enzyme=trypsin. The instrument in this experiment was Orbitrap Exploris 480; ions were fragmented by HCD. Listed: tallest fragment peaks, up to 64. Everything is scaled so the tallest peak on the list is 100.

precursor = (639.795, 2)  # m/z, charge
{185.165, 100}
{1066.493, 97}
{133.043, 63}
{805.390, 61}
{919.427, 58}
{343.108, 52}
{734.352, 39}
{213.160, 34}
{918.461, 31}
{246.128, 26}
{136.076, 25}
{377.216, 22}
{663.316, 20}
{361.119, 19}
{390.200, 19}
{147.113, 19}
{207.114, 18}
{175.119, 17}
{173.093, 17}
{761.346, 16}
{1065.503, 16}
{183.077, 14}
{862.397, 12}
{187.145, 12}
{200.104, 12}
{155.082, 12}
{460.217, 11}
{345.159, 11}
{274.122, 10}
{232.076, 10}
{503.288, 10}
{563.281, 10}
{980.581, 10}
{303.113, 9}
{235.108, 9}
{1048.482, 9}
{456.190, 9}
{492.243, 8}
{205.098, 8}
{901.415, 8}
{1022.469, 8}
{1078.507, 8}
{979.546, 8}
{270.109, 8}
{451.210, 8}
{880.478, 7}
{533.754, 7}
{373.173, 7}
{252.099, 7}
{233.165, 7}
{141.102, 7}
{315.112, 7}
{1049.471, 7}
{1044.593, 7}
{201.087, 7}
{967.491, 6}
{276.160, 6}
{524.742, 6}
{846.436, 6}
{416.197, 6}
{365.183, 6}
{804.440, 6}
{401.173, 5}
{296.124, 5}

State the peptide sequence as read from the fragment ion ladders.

Precursor: m/z 639.795; charge: 2+; neutral mass: 1277.575 Da.

y series, C-terminal residue first, counted from water plus a proton (19.018):
y1 147.113: +128.095 = K
y3 390.200: +243.087 = possibly D + Q, or E + N, or G + W
y4 503.288: +113.088 = L/I
y5 663.316: +160.028 = C(+57.02)
y6 734.352: +71.036 = A
y7 805.390: +71.038 = A
y9 1078.507: +273.117 = possibly C(+57.02) + L/I, or S + W
What remains between the final y ion and the whole peptide (MH+)? 200.08 = possibly A + E

b series, N-terminal residue first, counted from a proton (1.007):
b2 201.087: +200.080 = possibly A + E
b3 361.119: +160.032 = C(+57.02)

Joining the ladders at b 361.119 and y 805.390: 113.08 = L/I

These steps get as far as [200.080 Da]C[+57.0215]LAAC[+57.0215]L[243.087 Da]K, leaving the gaps open. I and L are not distinguished.

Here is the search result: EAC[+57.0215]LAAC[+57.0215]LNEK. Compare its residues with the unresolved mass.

200.080: EA, 200.080 by calculation
243.087: NE, 243.086 by calculation
Calculated mass 1277.574 Da; observed 1277.575 Da.

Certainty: 0.99
Peak annotations: 133.043 [immonium C(cam)] | 147.113 [y1] | 173.093 [a2] | 183.077 [b2-18] | 201.087 [b2] | 303.113 [AAC[+57.0215] internal] | 343.108 [b3-18] | 345.159 [AC[+57.0215]L internal] | 361.119 [b3] | 373.173 [y3-17] | 390.200 [y3] | 416.197 [AC[+57.0215]LA internal] | 456.190 [b4-18] | 503.288 [y4] | 663.316 [y5] | 734.352 [y6] | 805.390 [y7] | 1078.507 [y9]